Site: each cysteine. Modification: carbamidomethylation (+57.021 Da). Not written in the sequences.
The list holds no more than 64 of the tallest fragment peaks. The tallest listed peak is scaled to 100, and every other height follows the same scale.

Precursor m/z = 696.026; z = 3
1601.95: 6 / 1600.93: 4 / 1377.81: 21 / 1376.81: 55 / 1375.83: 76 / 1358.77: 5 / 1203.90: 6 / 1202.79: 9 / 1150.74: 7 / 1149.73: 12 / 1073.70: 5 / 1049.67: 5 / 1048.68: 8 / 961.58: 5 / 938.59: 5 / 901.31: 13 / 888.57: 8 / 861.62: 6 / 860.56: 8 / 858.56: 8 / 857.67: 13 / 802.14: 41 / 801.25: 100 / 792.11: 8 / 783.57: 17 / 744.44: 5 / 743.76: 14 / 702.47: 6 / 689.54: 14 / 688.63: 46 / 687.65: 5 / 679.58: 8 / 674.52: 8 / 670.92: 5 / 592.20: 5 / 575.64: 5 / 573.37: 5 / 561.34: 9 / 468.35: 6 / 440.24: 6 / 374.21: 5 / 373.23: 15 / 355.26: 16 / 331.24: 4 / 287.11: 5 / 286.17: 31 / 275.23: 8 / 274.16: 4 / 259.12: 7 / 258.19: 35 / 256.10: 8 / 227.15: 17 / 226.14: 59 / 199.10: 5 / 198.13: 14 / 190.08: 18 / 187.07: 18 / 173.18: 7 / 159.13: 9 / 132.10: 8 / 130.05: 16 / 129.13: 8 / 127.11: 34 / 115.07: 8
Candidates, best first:
- VWSLPQPETSTWLNGDKK [high]
Calculated monoisotopic mass: 2085.0531 Da; Matched intensity: 57%; Protein match: Cytochrome p450 superfamily protein (TGME49_315770, S8EQL7); Organism: Toxoplasma gondii; Observed mass: 2085.056 Da
Peak labels: 129.13 (y1-H2O+), 130.05 (y1-NH3+), 159.13 (imm W), 258.19 (a2+), 275.23 (y2+), 286.17 (b2+), 355.26 (b3-H2O+), 373.23 (b3+), 374.21 (b3+ 13C), 468.35 (b4-H2O+), 561.34 (y5+), 575.64 (y10++), 674.52 (y6+), 679.58 (y12-H2O++), 688.63 (y12++), 792.11 (y14-H2O++), 801.25 (y14++), 857.67 (y15++), 860.56 (y7+), 861.62 (y7+ 13C), 901.31 (y16++), 961.58 (y8+), 1048.68 (y9+), 1049.67 (y9+ 13C), 1149.73 (y10+), 1150.74 (y10+ 13C), 1358.77 (y12-NH3+), 1375.83 (y12+), 1376.81 (y12+ 13C), 1600.93 (y14+)

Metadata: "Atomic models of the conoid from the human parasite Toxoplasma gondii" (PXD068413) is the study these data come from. Derived from Toxoplasma gondii. The digesting enzyme was trypsin. Instrument = Orbitrap Eclipse. Fragment masses are of low resolution, good to about 0.5 m/z.